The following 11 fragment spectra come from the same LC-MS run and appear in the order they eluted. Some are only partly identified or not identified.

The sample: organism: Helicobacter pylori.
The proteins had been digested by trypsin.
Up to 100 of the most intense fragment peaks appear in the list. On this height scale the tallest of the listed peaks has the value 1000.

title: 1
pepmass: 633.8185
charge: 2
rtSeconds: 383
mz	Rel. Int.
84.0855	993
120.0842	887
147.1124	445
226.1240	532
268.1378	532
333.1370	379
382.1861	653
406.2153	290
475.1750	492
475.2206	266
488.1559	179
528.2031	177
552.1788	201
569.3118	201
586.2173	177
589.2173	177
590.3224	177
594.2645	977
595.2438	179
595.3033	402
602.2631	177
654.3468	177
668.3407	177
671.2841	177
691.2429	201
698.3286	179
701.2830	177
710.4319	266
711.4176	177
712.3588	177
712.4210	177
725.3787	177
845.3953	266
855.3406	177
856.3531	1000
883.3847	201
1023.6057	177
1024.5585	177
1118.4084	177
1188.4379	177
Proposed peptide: no peptide assigned

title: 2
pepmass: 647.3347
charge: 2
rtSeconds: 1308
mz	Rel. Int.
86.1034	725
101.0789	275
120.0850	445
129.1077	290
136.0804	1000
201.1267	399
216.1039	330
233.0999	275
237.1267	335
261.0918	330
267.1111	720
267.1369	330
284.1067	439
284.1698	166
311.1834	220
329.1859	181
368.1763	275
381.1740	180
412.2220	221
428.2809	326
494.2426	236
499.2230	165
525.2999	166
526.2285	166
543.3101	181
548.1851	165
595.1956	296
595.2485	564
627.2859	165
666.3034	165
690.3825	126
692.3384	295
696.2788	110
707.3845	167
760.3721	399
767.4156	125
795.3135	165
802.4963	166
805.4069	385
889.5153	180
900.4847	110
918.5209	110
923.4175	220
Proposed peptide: unassigned

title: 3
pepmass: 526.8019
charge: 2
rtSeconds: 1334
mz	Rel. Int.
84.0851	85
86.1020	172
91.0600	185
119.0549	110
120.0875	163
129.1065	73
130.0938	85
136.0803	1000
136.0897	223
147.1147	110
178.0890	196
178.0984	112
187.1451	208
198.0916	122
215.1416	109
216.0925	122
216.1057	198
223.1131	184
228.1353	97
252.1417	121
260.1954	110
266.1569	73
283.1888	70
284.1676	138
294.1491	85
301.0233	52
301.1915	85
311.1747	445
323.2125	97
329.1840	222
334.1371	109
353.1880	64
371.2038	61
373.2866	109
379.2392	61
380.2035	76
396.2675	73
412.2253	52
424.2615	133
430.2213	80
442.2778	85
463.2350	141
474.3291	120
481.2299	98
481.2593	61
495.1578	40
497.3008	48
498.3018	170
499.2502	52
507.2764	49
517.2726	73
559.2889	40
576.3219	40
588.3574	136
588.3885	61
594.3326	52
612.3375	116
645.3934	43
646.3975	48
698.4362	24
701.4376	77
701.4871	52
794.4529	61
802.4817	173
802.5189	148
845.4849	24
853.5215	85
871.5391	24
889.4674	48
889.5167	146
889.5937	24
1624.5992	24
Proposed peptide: YSTLNTLIK
Confidence: 0.90
Alternative assignments: YSTLTNLIK, 0.05
Ions assigned, taking the likeliest candidate:
y1 147.1147
y2 260.1954
y3 373.2866
y4 474.3291
y5 588.3574
y6 701.4376
y7 802.5189
y8 889.5167
y8-H2O 871.5391
b3-H2O 334.1371
b8-NH3 889.4674
a1 136.0803
a2 223.1131
internal TLN-H2O 311.1747
internal TLN 329.1840

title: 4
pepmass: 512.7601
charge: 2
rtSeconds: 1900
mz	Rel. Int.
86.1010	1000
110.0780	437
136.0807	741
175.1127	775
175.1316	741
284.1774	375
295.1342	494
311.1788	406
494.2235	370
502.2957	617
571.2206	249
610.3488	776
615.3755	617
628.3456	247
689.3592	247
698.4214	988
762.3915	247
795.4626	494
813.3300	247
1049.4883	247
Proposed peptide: unknown

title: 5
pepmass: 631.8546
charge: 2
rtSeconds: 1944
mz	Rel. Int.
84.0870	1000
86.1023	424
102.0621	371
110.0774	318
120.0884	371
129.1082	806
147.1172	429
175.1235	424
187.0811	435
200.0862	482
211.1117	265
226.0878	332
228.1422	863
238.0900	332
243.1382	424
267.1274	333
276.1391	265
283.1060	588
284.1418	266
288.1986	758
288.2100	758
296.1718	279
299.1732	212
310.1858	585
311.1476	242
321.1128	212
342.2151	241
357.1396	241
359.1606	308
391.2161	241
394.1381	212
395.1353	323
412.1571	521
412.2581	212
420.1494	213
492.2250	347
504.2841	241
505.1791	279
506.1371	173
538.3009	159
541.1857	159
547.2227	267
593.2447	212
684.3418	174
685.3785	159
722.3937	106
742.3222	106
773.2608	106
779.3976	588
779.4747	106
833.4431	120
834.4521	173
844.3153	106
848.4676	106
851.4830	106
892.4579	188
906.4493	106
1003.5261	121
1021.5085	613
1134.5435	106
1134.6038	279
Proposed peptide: KIEIFQTDIR
Confidence: 0.98
Ions assigned:
y1 175.1235
y2 288.1986
y4 504.2841
y6 779.3976
y7 892.4579
y8 1021.5085
y9 1134.6038
y8-H2O 1003.5261

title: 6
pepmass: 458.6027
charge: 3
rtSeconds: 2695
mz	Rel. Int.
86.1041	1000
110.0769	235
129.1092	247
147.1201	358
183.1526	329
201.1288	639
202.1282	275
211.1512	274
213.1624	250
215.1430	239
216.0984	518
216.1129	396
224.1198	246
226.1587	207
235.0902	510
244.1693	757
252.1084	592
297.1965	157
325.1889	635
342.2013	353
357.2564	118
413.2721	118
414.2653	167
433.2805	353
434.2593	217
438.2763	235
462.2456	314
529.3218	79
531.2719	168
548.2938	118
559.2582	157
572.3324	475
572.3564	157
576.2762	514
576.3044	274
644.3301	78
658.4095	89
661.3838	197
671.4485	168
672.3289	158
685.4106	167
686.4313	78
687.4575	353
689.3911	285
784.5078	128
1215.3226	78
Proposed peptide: NHPLNLLSQIPK
Confidence: 0.95
Ions assigned:
y2 244.1693
y3 357.2564
y5 572.3324
y6 685.4106
b2 252.1084
b4 462.2456
b5 576.2762
b6 689.3911
y2-H2O 226.1587
b2-NH3 235.0902
b5-NH3 559.2582
b6-NH3 672.3289
a2 224.1198
a5 548.2938
a6 661.3838
internal PLN 325.1889
internal PLNL 438.2763

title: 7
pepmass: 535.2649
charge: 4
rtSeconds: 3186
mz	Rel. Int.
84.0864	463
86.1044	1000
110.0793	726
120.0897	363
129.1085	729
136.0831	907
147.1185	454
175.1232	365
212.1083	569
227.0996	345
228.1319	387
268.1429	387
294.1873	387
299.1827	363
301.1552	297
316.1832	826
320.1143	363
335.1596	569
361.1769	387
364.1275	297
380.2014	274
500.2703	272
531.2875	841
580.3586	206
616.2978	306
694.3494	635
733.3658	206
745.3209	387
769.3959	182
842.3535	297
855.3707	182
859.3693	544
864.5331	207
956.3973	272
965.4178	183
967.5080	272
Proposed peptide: not identified

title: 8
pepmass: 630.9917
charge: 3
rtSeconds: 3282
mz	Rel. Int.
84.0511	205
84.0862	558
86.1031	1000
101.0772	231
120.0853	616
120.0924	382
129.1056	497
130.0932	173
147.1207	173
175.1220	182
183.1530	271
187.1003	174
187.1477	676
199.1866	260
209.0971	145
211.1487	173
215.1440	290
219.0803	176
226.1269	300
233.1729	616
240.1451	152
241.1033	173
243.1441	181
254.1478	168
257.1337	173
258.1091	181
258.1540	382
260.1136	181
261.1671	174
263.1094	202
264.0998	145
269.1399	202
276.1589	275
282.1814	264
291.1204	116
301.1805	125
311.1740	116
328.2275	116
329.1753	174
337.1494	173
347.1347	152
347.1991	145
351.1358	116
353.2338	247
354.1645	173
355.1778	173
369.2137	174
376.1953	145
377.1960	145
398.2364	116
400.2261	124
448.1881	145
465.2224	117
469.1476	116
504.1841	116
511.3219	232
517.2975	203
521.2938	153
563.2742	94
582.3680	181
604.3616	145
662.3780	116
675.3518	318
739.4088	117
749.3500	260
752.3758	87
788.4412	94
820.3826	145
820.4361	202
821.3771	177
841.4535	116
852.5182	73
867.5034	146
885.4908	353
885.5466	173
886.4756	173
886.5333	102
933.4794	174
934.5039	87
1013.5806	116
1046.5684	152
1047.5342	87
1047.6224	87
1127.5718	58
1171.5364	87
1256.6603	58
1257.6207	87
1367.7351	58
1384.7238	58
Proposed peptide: LFDMKENKPLASGLAEK
Confidence: 0.95
Ions assigned:
y2 276.1589
y3 347.1991
y5 517.2975
y7 675.3518
y8 788.4412
y9 885.4908
y10 1013.5806
y12 1256.6603
y13 1384.7238
b2 261.1671
b3 376.1953
y2-H2O 258.1540
y3-H2O 329.1753
y9-H2O 867.5034
y13-NH3 1367.7351
b2-H2O 243.1441
a2 233.1729

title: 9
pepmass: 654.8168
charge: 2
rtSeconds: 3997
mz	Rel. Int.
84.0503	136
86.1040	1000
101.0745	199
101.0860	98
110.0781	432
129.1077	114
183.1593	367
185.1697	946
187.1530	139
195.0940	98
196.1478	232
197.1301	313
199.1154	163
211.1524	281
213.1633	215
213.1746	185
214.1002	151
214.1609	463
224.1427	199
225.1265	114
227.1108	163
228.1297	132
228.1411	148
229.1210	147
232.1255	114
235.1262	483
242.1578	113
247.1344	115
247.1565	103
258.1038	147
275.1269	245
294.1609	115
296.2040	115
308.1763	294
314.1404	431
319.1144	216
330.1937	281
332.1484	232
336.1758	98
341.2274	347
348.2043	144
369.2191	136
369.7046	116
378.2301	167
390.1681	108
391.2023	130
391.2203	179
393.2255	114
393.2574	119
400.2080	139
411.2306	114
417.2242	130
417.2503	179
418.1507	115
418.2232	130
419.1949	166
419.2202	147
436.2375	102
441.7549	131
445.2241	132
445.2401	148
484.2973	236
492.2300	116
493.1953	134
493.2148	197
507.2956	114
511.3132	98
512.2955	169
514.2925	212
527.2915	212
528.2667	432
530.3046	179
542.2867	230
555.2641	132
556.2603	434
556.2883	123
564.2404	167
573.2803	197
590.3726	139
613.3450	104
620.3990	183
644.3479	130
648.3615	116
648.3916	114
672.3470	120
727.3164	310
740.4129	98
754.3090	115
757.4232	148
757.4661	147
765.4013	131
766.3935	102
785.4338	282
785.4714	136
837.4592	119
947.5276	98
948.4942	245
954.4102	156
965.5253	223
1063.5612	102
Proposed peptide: no confident match

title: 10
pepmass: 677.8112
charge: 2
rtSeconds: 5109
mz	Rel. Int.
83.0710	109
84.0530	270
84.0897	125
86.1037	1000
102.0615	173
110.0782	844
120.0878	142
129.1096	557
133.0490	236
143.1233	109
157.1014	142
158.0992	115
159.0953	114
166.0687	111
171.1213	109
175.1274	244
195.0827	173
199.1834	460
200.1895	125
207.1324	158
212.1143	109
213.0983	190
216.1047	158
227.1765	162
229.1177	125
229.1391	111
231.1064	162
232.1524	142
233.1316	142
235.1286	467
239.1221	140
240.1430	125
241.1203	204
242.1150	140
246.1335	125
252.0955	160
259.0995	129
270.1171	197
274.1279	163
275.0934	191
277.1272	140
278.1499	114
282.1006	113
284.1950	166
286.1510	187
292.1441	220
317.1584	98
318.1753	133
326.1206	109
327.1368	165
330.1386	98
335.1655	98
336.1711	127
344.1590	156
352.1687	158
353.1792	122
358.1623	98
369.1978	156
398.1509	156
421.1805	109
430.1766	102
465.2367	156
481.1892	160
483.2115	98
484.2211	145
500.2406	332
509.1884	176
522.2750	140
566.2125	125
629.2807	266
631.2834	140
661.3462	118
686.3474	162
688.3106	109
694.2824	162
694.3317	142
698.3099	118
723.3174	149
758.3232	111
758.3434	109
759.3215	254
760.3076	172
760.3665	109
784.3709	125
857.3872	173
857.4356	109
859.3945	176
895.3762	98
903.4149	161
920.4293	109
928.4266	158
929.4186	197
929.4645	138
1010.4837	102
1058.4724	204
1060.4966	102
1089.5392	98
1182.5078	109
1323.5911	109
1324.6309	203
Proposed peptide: unidentified

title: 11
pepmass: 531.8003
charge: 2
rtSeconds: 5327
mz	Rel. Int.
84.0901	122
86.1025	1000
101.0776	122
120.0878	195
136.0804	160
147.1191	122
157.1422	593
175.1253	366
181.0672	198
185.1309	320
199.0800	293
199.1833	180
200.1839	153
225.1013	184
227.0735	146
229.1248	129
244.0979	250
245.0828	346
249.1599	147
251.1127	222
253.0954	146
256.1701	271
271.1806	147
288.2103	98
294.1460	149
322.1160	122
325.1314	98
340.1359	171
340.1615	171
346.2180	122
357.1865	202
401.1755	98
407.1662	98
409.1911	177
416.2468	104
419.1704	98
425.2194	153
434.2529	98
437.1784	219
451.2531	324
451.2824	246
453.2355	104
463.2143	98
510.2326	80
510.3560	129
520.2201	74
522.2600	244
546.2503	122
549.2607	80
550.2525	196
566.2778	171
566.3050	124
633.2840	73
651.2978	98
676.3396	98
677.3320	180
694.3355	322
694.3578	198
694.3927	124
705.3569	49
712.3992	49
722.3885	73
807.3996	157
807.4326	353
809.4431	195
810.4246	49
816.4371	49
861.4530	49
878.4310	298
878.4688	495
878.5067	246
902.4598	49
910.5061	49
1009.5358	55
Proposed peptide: AIALQDYLR
Confidence: 0.98
Ions assigned:
y1 175.1253
y2 288.2103
y3 451.2531
y4 566.3050
y5 694.3578
y6 807.4326
y7 878.4688
b2 185.1309
b3 256.1701
y2-NH3 271.1806
y3-NH3 434.2529
y4-NH3 549.2607
y5-H2O 676.3396
y5-NH3 677.3320
y7-NH3 861.4530
internal LQD 357.1865
internal QDY 407.1662
imm(Y) 136.0804